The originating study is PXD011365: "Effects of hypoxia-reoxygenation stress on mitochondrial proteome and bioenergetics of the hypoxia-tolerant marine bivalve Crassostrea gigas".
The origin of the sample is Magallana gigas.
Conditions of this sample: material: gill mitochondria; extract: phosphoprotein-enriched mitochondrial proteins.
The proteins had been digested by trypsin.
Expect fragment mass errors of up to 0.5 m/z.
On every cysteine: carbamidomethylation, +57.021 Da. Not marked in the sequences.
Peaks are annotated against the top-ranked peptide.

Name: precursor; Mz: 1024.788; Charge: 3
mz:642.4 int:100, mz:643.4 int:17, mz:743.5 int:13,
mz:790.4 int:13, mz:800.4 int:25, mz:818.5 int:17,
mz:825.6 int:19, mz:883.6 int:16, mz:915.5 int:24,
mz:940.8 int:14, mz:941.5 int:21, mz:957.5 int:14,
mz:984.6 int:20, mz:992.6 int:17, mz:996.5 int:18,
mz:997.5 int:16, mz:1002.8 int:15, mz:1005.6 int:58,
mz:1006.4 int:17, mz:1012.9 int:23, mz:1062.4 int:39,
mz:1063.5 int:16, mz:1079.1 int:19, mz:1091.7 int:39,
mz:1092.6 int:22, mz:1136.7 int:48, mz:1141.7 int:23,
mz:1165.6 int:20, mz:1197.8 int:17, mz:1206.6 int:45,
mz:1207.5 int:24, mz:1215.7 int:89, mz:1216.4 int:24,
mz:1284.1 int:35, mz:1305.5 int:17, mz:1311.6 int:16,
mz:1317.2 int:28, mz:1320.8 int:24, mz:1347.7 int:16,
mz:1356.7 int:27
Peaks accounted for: y6 642.4, y7 +T 743.5, y8 +G 800.4, y9 +D 915.5, y12 +NEF 1305.5, b9 1062.4, b14^2 818.5, b16^2 +MN 940.8, b18^2 +EF 1079.1, b19^2 +D 1136.7, b21^2 +GT 1215.7, b23^2 +PL 1320.8, b21-H2O^2 1206.6, b23-H2O^2 1311.6, b17-H2O^2 or y18-H2O^2 996.5, y18^2 or b17^2 1005.6, y6 13C 643.4, b9 13C 1063.5
Interpretation: GFTHYPEDDPMVVFMNEFDGTPLAGER at M+1
Confidence: favoured, 70%
Next best: GFTHYPEDDPMVVFMN[Deamidated]EFDGTPLAGER - outside chance, 10%; none of these - outside chance, 20%
The extra dalton could be deamidation or an isotope peak.
Neutral mass: 3071.342 Da (M+1 peak)